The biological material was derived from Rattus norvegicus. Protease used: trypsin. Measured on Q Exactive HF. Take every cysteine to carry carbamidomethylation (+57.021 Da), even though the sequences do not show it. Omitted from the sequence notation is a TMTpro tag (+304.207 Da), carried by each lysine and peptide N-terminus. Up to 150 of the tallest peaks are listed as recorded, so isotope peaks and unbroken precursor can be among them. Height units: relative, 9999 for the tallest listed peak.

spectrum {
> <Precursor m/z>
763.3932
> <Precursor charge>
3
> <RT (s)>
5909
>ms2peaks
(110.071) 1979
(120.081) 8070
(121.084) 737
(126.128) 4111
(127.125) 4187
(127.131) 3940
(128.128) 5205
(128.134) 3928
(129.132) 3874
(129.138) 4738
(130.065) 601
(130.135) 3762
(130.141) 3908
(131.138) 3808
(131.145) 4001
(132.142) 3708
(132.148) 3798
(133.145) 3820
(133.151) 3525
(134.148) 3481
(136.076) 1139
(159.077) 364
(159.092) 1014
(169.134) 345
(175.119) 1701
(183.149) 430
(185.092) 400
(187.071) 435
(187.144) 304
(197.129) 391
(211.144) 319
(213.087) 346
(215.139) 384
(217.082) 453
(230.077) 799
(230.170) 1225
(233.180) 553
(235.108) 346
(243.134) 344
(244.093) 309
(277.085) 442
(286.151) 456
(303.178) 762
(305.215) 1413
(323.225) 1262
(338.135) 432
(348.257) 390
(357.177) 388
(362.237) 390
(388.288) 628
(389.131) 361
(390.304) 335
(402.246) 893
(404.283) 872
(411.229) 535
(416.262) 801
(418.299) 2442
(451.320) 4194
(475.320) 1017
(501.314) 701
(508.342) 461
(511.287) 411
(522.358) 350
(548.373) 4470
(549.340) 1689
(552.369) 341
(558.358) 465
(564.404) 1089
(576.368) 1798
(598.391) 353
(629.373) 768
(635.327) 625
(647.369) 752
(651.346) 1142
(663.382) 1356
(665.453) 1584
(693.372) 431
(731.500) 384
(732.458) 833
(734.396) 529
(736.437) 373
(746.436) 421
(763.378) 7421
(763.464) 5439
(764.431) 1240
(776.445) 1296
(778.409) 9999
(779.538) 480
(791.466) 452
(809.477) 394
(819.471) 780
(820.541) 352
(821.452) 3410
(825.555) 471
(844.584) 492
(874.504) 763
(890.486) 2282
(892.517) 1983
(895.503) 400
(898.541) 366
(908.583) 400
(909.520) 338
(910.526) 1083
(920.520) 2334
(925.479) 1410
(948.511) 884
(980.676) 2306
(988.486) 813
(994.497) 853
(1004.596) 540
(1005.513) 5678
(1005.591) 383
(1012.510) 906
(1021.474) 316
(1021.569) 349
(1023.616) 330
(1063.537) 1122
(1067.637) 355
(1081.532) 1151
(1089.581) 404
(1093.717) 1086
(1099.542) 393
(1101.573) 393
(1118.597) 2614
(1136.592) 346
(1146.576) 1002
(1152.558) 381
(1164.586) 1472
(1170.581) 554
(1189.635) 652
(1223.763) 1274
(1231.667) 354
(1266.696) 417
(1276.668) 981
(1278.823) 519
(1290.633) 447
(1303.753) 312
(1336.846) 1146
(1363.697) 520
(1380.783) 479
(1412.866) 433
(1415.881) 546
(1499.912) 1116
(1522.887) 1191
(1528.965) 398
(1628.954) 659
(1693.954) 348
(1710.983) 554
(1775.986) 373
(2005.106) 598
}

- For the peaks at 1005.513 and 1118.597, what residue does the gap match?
  Observed 113.084, residue mass 113.084, matched to leucine or isoleucine (L/I).

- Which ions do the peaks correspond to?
  175.12 [y1 +R]; 303.18 [y2 +Q]; 402.25 [y3 +V]; 501.31 [y4 +V]; 629.37 [y5 +Q]; 776.45 [y6 +F]; 890.49 [y7 +N]; 1005.51 [y8 +N[+0.9840]]; 1118.60 [y9 +L]; 1189.64 [y10 +A]; 1276.67 [y11 +S]; 1363.70 [y12 +S]; 418.30 [b1 +L]; 549.34 [b2 +M]; 663.38 [b3 +N]; 778.41 [b4 +D]; 925.48 [b5 +F]; 1012.51 [b6 +S]; 1099.54 [b7 +S]; 1170.58 [b8 +A]; 286.15 [y2-NH3]; 988.49 [y8-NH3]; 1101.57 [y9-NH3]; 994.50 [b6-H2O]; 1081.53 [b7-H2O]; 390.30 [a1]; 159.08 [SA internal]; 230.08 [ND internal]; 235.11 [FS internal]; 120.08 [immonium F]; 305.22 [tag ion]; 126.13 [tag reporter]; 127.13 [tag reporter]; 127.13 [tag reporter]; 128.13 [tag reporter]; 128.13 [tag reporter]; 129.13 [tag reporter]; 129.14 [tag reporter]; 130.14 [tag reporter]; 130.14 [tag reporter]; 131.14 [tag reporter]; 131.15 [tag reporter]; 132.14 [tag reporter]; 132.15 [tag reporter]; 133.15 [tag reporter]; 133.15 [tag reporter]; 134.15 [tag reporter]; 121.08 [immonium F iso1]

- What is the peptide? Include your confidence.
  {"LMNDFSSALN[+0.9840]NFQVVQR": "95%"}

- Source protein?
  Syntaxin-12 (Stx12, G3V7P1), residues 106 to 122.

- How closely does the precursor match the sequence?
  theoretical_mz=763.3937; error=-0.6 ppm.

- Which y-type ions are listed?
  y1, y2, y3, y4, y5, y6, y7, y8, y9, y10, y11 and y12.